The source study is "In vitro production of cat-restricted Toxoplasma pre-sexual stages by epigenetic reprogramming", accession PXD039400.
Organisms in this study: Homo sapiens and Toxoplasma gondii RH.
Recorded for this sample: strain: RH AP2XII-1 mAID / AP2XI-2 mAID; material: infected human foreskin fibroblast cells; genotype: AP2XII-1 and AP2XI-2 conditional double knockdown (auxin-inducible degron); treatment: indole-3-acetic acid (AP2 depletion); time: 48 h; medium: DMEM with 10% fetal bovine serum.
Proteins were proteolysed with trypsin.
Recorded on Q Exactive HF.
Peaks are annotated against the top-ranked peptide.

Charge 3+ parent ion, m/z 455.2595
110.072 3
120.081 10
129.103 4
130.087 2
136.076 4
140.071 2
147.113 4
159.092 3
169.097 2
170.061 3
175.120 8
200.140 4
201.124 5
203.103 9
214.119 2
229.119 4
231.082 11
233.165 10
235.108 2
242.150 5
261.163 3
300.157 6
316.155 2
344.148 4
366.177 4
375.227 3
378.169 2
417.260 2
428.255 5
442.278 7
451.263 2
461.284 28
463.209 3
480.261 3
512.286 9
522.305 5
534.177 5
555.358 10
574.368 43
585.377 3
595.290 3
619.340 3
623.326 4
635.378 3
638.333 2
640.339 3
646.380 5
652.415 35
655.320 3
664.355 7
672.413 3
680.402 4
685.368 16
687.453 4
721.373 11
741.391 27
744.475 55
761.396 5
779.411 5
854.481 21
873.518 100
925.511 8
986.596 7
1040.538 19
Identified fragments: y1 = 175.12; y3 = 461.28; y4 = 574.37; y5 = 687.45; y6 = 744.48; y7 = 873.52; y8 = 986.60; b3 = 378.17; y7-H2O++ = 428.26; a2 = 203.10; FI-CO internal = 233.17; FI internal = 261.16; IEG internal = 300.16; imm(F) = 120.08
Peptide call: TEFIEGIITK[+57.0215]R
Certainty: likely, 75%
Competing matches: something else [unlikely, 25%]
Neutral mass: 1362.757 Da